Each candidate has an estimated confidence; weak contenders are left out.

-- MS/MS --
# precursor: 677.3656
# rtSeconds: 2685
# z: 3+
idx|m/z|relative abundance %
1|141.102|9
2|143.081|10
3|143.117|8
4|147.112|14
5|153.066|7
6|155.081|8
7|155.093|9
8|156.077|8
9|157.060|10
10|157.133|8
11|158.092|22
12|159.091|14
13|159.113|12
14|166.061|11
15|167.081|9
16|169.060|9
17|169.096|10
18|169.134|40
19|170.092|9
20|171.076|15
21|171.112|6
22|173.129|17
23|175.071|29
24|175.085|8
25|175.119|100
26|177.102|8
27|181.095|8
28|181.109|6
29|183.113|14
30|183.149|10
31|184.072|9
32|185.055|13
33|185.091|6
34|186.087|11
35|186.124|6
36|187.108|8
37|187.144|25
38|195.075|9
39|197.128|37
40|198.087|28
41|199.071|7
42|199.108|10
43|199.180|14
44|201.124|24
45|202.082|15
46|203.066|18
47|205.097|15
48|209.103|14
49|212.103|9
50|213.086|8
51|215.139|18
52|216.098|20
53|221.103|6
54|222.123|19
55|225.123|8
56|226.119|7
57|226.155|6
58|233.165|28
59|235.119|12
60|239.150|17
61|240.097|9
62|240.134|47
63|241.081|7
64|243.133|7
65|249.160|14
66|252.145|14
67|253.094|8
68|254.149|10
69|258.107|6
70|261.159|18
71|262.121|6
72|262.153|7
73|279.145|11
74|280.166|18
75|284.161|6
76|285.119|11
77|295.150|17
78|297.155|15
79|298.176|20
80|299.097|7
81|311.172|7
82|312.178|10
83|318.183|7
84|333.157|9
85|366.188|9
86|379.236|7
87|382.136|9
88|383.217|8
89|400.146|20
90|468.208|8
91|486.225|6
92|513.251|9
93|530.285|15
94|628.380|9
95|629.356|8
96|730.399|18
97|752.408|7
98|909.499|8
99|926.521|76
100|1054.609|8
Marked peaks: 175.119 is y1 +R; 312.178 is y2 +H; 383.217 is y3 +A; 530.285 is y4 +F; 629.356 is y5 +V; 730.399 is y6 +T; 926.521 is y8 +PV; 1054.609 is y9 +K; 203.066 is b2 +DS; 158.092 is y1-NH3; 295.150 is y2-NH3; 366.188 is y3-NH3; 513.251 is y4-NH3; 909.499 is y8-NH3; 185.055 is b2-H2O; 299.097 is b3-H2O; 400.146 is b4-H2O; 175.071 is a2; 280.166 is int PVT-H2O; 298.176 is int PVT; 318.183 is int LFG; 333.157 is int FGQ
Peptide: DSNTLLFGQKPVTVFAHR
Assignment confidence: almost certain
PTMs: none | Formula: C92H144N26O26 | Mass error: +0.2 ppm | Matched intensity: 32% | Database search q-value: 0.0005 | Residues the ladder does not order: D1-S2, N3-Q9, P11-V12

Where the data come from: Proteins were proteolysed with trypsin. Frag. method: HCD.